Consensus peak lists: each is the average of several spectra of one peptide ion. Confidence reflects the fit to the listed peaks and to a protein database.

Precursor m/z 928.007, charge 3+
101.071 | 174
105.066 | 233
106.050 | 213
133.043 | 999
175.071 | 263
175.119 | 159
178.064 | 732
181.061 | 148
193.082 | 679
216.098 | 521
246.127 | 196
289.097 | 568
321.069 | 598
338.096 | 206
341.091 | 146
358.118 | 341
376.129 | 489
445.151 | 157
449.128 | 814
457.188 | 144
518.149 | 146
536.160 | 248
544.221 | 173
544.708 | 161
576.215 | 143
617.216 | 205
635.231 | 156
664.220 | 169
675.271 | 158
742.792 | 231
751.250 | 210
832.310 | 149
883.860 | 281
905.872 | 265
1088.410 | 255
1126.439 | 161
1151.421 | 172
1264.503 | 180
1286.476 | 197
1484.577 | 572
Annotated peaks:
106.050: y1
193.082: y2
1126.439: y9
1286.476: y10
1484.577: y12
742.792: y12^2+
216.098: b2
376.129: b3
536.160: b4
664.220: b5
751.250: b6
175.071: y2-H2O
635.231: y10-NH3^2+
358.118: b3-H2O
518.149: b4-H2O
832.310: b7-H2O
449.128: QC(+57.02)C(+57.02) internal
675.271: PTC(+57.02)C(+57.02)R internal
101.071: imm Q
133.043: imm C(cam)
Rank 1: SQC(+57.02)C(+57.02)QSVC(+57.02)C(+57.02)QPTC(+57.02)C(+57.02)RPSC(+57.02)C(+57.02)ISS (confidence 0.90)
Calculated mass: 2780.9984 Da; Share of listed intensity explained: 57%; Cleavages seen: 10 of 21; From protein: Keratin-associated protein 4-6 (KRTAP4-6, Q9BYQ5); Organism: Homo sapiens

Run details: The sample derives from Homo sapiens. Method used for fragmentation: HCD.